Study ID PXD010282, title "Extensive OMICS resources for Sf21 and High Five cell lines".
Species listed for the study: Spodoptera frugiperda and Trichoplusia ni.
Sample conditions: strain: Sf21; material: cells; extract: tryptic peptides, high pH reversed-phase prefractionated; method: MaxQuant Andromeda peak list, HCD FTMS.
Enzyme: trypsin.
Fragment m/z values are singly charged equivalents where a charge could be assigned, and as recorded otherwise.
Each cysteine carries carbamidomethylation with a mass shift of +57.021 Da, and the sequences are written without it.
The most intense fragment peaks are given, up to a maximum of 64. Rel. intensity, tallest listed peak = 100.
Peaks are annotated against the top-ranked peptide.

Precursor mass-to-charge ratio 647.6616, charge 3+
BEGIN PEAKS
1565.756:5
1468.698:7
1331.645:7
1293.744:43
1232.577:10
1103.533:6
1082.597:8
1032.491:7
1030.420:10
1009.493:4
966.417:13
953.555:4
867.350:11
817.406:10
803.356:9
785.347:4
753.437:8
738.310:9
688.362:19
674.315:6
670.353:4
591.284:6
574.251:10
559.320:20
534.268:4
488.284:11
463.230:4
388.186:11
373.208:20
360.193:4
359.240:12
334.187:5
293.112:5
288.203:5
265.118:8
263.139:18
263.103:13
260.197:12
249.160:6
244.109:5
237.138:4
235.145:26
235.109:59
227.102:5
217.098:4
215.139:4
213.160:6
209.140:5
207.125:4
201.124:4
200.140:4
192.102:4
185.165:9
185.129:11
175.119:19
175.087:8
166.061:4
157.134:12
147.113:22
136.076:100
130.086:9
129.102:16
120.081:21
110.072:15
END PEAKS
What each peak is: y1 175.119; y2 288.203; y3 359.240; y4 488.284; y5 559.320; y6 688.362; y7 817.406; y10 1032.491; y11 1103.533; y12 1232.577; y13 1331.645; y14 1468.698; y15 1565.756; b2 263.139; y6-H2O 670.353; a2 235.145; PHV internal 334.187; PHVE internal 463.230; PHVEA internal 534.268; immonium H 110.072; immonium Y 136.076
Ranking:
1. VYLPHVEAGGTEEAEALR, 99%
Mods: none | Elemental formula: C85H133N23O29 | Precursor mass error: -0.5 ppm | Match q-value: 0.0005 | Neutral mass: 1939.963 Da